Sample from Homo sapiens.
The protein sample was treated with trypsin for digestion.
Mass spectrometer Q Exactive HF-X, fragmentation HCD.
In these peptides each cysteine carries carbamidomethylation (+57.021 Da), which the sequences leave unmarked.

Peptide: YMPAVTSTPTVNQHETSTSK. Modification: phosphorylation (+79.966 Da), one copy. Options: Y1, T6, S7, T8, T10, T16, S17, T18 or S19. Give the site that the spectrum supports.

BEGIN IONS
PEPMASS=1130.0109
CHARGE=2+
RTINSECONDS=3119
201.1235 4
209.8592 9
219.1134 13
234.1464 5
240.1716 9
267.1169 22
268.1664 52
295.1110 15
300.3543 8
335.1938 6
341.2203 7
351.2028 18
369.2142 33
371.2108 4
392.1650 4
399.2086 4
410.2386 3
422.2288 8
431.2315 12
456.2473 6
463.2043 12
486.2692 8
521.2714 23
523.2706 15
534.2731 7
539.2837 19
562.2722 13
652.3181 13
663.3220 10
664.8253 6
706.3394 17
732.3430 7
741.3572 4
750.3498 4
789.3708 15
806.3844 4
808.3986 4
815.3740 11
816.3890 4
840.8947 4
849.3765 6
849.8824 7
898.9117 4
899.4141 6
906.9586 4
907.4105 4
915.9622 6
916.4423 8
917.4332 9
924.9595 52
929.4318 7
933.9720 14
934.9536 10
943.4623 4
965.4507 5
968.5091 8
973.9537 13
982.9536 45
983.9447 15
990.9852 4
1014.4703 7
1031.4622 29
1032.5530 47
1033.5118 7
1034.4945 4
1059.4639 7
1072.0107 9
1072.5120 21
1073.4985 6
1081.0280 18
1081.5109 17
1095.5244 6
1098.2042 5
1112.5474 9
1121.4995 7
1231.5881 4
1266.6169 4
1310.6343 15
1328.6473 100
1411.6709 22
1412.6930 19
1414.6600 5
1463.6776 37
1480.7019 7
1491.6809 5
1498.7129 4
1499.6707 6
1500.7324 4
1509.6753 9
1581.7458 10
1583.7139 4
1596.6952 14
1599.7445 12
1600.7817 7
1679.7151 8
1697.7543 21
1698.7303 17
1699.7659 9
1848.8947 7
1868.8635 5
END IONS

Answer: T8 (YMPAVTST(ph)PTVNQHETSTSK). When tested against b7 at 750.3498 and y13 at 1509.6753, the placement at T8 holds and the placement at S7 does not. Looking at b6 at 663.3220, y13 at 1509.6753 and y14 at 1596.6952, the match is with T8, not with T6. Localization to T8 is in line with y12++ at 664.8253, y11 at 1231.5881 and y12 at 1328.6473; localization to T10 is not.

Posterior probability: 0.99
Peak identities:
234.15 y2
335.19 y3
422.23 y4
523.27 y5
652.32 y6
789.37 y7
917.43 y8
1031.46 y9
1231.59 y11
1328.65 y12
664.83 y12++
1509.68 y13
1596.70 y14
1697.75 y15
849.38 y15++
898.91 y16++
982.95 y18++
295.11 b2
392.17 b3
463.20 b4
562.27 b5
663.32 b6
750.35 b7
899.41 y8-H2O
1112.55 y10-H2O
1310.63 y12-H2O
1411.67 y13-H3PO4
706.34 y13-H3PO4++
1498.71 y14-H3PO4
1599.74 y15-H3PO4
1679.72 y15-H2O
933.97 y18-H3PO4++
973.95 y18-H2O++
732.34 b7-H2O
267.12 a2
534.27 a5
1081.03 parent-H3PO4++
1121.50 parent-NH3++
201.12 internal VT
268.17 internal PAV
369.21 internal PAVT
399.21 internal MPAV
456.25 internal PAVTS
849.88 y15++ isotope